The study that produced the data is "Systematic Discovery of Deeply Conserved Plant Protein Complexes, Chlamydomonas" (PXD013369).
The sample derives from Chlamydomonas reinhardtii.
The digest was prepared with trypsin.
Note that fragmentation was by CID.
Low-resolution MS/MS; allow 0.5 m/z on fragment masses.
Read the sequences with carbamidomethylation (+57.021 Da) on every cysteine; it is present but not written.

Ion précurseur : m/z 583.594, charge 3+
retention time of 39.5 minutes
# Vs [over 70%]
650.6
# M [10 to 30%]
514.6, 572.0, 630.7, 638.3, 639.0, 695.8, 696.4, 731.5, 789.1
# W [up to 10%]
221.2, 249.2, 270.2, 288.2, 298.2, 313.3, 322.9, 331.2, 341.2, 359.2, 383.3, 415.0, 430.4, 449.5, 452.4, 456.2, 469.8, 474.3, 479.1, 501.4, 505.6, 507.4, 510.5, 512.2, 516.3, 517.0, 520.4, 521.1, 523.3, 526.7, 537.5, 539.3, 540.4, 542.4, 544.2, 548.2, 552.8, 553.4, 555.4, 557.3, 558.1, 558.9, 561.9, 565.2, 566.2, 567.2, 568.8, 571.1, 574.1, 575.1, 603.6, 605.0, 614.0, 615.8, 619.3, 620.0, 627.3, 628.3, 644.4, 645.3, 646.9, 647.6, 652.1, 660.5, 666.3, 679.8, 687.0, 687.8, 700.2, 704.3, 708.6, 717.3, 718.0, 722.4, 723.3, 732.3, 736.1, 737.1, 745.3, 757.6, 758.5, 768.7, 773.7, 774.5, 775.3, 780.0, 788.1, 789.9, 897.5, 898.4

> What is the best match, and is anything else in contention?
GDDADTFAQALHTCAR
How sure: 0.99

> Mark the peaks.
359.2 (b4), 474.3 (b5), 514.6 (y9++), 575.1 (b6), 638.3 (y11++), 644.4 (y5), 687.0 (y12-H2O++), 695.8 (y12++), 731.5 (y13++), 789.1 (y14++)